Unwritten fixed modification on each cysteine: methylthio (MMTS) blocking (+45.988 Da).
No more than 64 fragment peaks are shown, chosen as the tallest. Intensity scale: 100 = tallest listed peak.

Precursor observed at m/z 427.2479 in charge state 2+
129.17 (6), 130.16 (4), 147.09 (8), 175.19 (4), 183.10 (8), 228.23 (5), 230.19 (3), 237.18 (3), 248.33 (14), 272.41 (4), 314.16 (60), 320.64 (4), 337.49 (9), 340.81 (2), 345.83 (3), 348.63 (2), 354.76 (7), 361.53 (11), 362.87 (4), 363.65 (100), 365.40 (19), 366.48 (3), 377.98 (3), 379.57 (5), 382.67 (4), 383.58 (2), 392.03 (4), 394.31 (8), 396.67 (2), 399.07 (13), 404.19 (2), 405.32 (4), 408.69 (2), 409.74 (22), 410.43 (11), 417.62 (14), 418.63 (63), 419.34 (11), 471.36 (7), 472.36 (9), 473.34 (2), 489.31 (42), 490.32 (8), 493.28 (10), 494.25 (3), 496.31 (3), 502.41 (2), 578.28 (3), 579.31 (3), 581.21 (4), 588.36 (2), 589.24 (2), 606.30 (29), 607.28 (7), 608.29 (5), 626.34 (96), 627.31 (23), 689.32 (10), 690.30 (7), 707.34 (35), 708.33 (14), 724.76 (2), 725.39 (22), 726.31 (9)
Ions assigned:
| m/z | ion |
|---|---|
| 147.09 | y(1) |
| 248.33 | y(2) |
| 489.31 | y(4) |
| 626.34 | y(5) |
| 314.16 | y(5)++ |
| 725.39 | y(6) |
| 363.65 | y(6)++ |
| 399.07 | y(7)++ |
| 228.23 | b(3) |
| 493.28 | b(5) |
| 606.30 | b(6) |
| 707.34 | b(7) |
| 230.19 | y(2)-H2O |
| 471.36 | y(4)-H2O |
| 472.36 | y(4)-NH3 |
| 588.36 | b(6)-H2O |
| 589.24 | b(6)-NH3 |
| 689.32 | b(7)-H2O |
| 578.28 | a(6) |
| 418.63 | precursor-H2O++ |
| 473.34 | y(4)-NH3 13C |
| 490.32 | y(4) 13C |
| 494.25 | b(5) 13C |
| 607.28 | b(6) 13C |
| 627.31 | y(5) 13C |
| 708.33 | b(7) 13C |
| 726.31 | y(6) 13C |
Interpretation: GAVHQLTK (0.99)
Modifications: none
Formula: C37H64N12O11
Error: -0.6 ppm
Explained intensity: 74%
Cleavages seen: 7 of 7
Protein's organism: Bemisia tabaci
Neutral mass: 852.481 Da
Stretches of unproven order: none

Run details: organism=Bemisia tabaci. Recorded for this sample: material: whole adult insects; medium: cotton seedlings. Digestion enzyme: trypsin. Instrument of acquisition: LTQ Orbitrap Velos. Expect fragment mass errors of up to 0.5 m/z.